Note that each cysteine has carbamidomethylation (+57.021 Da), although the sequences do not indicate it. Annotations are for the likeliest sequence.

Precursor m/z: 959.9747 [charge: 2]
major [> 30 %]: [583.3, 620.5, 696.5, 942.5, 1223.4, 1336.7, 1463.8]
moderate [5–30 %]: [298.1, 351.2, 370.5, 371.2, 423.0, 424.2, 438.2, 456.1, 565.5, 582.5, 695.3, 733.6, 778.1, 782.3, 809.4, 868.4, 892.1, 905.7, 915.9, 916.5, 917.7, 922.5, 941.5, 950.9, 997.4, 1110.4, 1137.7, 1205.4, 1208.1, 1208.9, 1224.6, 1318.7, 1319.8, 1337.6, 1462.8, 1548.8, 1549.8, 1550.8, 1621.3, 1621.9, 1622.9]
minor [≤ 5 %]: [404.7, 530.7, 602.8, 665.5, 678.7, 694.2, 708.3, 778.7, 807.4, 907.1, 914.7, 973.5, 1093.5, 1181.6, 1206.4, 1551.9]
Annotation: 371.2 (y3 +SMK(+6)) | 583.3 (y5 +PD) | 696.5 (y6 +L) | 809.4 (y7 +I) | 922.5 (y8 +L) | 1137.7 (y10 +SQ) | 1208.9 (y11 +A) | 1463.8 (y14 +PSA) | 1550.8 (y15 +S) | 1621.9 (y16 +A) | 298.1 (b2 +HC) | 456.1 (b4 +AS) | 782.3 (b8) | 997.4 (b10 +SQ) | 1110.4 (b11 +L) | 1223.4 (b12 +I) | 1336.7 (b13 +L) | 1548.8 (b15 +PD) | 351.2 (b3-H2O) | 438.2 (b4-H2O) | 1093.5 (b11-NH3) | 1318.7 (b13-H2O) | 950.9 (precursor-H2O^2) | 1224.6 (b12 isotope) | 1337.6 (b13 isotope) | 1549.8 (b15 isotope) | 1551.9 (y15 isotope) | 1622.9 (y16 isotope)
Peptide: HCASPSAASQLILPDSMK(+6) [firm]
Mods: a heavy SILAC label on K18 | Molecular formula: C74[13C]6H133N23O27S2 | Theoretical neutral mass: 1917.9384 Da | Matched intensity: 62% | Cleavages seen: 10 of 17 | Neutral mass: 1917.935 Da | Stretches of unproven order: H1-C2, P5-A7, S9-Q10, P14-D15, S16-K18

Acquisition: The material is from Mus musculus. Sample details: strain: TtT/GF; material: cultured cells; silac mix: vehicle (light) and TGFβ (heavy); fraction: fraction 12. The proteins underwent trypsin digestion. Data were collected on LTQ Orbitrap. Fragment masses are of low resolution, good to about 0.5 m/z.